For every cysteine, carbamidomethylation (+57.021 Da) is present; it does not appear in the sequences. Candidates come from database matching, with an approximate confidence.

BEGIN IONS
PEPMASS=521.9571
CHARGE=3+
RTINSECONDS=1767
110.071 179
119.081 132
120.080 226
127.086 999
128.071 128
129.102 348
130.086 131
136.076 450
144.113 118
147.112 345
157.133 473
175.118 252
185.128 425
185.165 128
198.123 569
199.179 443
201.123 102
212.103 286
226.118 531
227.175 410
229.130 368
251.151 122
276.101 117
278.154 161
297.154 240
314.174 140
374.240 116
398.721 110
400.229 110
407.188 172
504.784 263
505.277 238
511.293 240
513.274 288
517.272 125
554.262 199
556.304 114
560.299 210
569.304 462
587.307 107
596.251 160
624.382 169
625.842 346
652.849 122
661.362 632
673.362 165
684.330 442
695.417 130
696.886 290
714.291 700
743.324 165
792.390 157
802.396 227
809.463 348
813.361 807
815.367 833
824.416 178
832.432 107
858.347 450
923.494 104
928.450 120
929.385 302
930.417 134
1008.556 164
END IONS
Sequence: K[Carbamyl]AALEAQNALHNIK
ID confidence: 0.85
Competing matches: [Carbamyl]-KAALEAQNALHNIK (0.05)
Localization is not certain.
Elemental formula: C67H114N22O21 | Monoisotopic mass: 1562.8529 Da | Matched intensity: 32% | Bonds covered: 13 of 13 | Source protein: CUGBP Elav-like family member 2 (CELF2, O95319) | Residues: 94-107 | Residues the ladder does not order: none
Matched peaks, assuming the first: 110.071 = H immonium; 129.102 = y1-H2O; 130.086 = y1-NH3; 144.113 = a1; 147.112 = y1; 226.118 = b2-NH3; 297.154 = b3-NH3; 314.174 = b6++; 374.240 = y3; 504.784 = y9++; 511.293 = y4; 556.304 = b5; 560.299 = y10-H2O++; 569.304 = y10++; 587.307 = b11-NH3++; 624.382 = y5; 625.842 = y11++; 652.849 = b12++; 661.362 = y12++; 695.417 = y6; 696.886 = y13++; 809.463 = y7; 1008.556 = y9

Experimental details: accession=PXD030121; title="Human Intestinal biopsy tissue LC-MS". The sample was prepared from Homo sapiens. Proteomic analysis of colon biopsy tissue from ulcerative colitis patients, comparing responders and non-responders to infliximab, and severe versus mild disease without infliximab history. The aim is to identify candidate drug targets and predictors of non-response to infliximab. Experimental condition: material: colon biopsy tissue; clinical group: severe ulcerative colitis; treatment: none (no infliximab history). Peptides were generated by digestion with trypsin. How were the spectra acquired? On Orbitrap Exploris 480, using HCD.